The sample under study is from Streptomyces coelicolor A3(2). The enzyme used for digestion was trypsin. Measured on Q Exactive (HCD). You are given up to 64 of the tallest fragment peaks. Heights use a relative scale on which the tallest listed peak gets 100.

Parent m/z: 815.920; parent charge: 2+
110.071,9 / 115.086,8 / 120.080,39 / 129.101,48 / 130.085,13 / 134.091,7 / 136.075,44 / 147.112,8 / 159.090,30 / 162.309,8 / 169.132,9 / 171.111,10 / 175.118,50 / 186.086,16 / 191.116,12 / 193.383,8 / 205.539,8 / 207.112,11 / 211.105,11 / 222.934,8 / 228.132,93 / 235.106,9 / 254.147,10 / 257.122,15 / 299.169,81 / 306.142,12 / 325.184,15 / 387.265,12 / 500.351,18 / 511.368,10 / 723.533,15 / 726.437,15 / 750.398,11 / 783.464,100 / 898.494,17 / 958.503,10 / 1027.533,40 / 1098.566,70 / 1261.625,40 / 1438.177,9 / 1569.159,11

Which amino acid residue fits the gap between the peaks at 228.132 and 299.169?
Between the peaks lies a gap of 71.037, matching alanine (A), for which the residue mass is 71.037.

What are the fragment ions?
y1 +R	175.118
y3 +LV	387.265
y4 +L	500.351
y6 +PE	726.437
y7 +G	783.464
y8 +D	898.494
y9 +E	1027.533
y10 +A	1098.566
y11 +Y	1261.625
b2 +LN	228.132
b3 +A	299.169
b2-NH3	211.105
internal-NA	186.086
internal-AY-CO	207.112
internal-AY	235.106
internal-NAA	257.122
internal-AAY	306.142
immonium Y	136.075

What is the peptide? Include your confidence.
LNAAYAEDGPELLVR [99%]

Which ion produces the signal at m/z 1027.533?
At m/z 1027.533 the ion is y9, which denotes the last 9 residues (EDGPELLVR), charge 1+.

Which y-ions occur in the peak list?
y1, y3, y4, y6, y7, y8, y9, y10 and y11.

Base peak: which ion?
The m/z 783.464 peak is y7, meaning the last 7 residues (GPELLVR), charge 1+.